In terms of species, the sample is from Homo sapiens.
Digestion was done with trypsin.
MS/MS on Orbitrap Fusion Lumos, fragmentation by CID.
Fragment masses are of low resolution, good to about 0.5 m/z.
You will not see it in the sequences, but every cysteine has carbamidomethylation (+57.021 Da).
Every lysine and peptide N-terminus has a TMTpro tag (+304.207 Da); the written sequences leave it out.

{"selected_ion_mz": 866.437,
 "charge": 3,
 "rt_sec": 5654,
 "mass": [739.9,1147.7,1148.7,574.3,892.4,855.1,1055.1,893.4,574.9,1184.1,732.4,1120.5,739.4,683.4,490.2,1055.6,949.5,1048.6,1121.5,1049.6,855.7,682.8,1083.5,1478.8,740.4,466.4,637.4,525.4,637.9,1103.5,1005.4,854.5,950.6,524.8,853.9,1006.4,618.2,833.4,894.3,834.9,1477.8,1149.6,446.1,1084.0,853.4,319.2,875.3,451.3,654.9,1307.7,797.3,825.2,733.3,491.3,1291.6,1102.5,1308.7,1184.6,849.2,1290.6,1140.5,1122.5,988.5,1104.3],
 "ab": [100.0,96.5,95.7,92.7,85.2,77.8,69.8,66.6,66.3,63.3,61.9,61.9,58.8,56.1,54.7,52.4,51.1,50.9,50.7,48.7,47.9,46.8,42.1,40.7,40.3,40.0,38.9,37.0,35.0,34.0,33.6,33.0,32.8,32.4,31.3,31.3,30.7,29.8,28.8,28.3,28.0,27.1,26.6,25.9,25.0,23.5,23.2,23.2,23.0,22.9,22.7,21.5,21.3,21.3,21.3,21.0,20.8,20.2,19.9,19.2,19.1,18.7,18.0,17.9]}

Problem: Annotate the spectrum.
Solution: y3 = 319.2; y5 = 490.2; y6 = 618.2; y7 = 732.4; y8 = 892.4; y9 = 1005.4; y10 = 1120.5; y12 = 1290.6; y15²⁺ = 825.2; b6 = 949.5; b7 = 1048.6; b8 = 1147.7; b9 = 1307.7; b10²⁺ = 682.8; b11 = 1477.8; b11²⁺ = 739.9; b12²⁺ = 797.3; b13²⁺ = 853.9; b17²⁺ = 1083.5; b18²⁺ = 1140.5; b19²⁺ = 1184.1; y8-NH3 = 875.3; y10-H2O = 1102.5; y5 isotope = 491.3; y7 isotope = 733.3; b6 isotope = 950.6; y10 isotope = 1121.5; b9 isotope = 1308.7

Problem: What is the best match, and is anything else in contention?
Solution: ITSLTEVVCGLDLCNQGNSGR
Est. probability: 0.99